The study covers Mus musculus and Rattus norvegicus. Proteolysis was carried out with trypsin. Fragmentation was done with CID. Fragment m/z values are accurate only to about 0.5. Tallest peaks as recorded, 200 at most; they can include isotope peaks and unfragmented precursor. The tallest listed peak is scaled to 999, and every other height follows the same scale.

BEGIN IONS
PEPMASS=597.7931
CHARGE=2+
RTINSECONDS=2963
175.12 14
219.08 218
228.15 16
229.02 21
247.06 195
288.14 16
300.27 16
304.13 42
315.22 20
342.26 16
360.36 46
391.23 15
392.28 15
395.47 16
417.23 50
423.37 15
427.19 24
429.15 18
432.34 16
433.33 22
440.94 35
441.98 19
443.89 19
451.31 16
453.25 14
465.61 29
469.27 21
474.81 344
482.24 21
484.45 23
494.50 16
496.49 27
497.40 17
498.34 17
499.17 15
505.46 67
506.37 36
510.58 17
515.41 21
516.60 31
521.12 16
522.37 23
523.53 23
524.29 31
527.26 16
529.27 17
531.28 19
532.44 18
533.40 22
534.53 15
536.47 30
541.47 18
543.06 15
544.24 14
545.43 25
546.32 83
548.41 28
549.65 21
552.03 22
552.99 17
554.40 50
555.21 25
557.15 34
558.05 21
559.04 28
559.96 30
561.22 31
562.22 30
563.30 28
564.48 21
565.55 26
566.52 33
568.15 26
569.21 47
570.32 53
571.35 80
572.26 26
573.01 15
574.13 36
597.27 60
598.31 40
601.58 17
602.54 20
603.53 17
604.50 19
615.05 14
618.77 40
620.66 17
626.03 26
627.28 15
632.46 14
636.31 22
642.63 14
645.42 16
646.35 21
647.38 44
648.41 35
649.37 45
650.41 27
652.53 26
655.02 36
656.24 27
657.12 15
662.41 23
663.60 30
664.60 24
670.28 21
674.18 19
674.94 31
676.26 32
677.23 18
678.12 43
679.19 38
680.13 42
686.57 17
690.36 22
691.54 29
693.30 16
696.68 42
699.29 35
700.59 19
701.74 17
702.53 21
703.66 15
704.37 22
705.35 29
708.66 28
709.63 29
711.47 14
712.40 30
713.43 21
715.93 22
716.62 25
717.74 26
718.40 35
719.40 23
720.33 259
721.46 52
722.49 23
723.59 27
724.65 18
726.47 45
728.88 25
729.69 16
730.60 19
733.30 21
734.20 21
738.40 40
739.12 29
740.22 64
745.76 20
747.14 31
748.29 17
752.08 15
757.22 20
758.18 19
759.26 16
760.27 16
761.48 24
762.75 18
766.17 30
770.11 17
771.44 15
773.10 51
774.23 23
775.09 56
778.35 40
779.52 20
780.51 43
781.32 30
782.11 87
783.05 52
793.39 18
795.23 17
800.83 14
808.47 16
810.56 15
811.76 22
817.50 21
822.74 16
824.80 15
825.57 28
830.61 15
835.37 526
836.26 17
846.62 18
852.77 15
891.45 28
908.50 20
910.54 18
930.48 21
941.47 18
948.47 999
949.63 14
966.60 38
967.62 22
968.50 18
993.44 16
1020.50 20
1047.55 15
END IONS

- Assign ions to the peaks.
  m/z 219.08: a2
m/z 247.06: b2
m/z 304.13: y2
m/z 417.23: y3
m/z 474.81: y7(2+)
m/z 546.32: y4
m/z 649.37: b5
m/z 720.33: y5
m/z 721.46: y5+i
m/z 778.35: b6
m/z 779.52: b6+i
m/z 835.37: y6
m/z 836.26: y6+i
m/z 891.45: b7
m/z 930.48: y7-H2O
m/z 948.47: y7
m/z 949.63: y7+i
m/z 1020.50: b8

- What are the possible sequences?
  FVIDC[Propionamide]EIER (prob. 90%)

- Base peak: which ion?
  The peak at m/z 948.47 is y7: the last 7 residues (IDCEIER), charge 1+.

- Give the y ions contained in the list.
  y2, y3, y4, y5, y6 and y7.